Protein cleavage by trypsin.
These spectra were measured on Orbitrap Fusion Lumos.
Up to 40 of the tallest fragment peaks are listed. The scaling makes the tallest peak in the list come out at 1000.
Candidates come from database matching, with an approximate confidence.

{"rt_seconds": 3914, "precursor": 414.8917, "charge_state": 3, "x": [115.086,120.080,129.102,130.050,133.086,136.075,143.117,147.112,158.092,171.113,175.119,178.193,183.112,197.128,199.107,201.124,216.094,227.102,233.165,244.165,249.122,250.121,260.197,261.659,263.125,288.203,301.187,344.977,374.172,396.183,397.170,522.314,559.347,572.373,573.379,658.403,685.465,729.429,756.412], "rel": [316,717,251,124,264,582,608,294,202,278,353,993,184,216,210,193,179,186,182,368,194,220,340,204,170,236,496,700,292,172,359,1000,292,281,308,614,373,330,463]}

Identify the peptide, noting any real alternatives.
PEFIAYPHLR, high, 99%

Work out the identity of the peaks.
120.080 → imm. F
136.075 → imm. Y
158.092 → y1-NH3+
175.119 → y1+
199.107 → a2+
227.102 → b2+
261.659 → y4++
288.203 → y2+
374.172 → b3+
522.314 → y4+
756.412 → y6+

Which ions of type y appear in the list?
y1, y2, y4 and y6.

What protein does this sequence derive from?
Cytochrome c oxidase subunit 6A1, mitochondrial (COX6A1, P12074), residues 69 to 78.

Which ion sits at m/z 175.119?
m/z 175.119: y1+, the last residue (R), charge 1+.

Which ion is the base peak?
The peak at m/z 522.314 comes from y4+, that is, the last 4 residues (PHLR), charge 1+.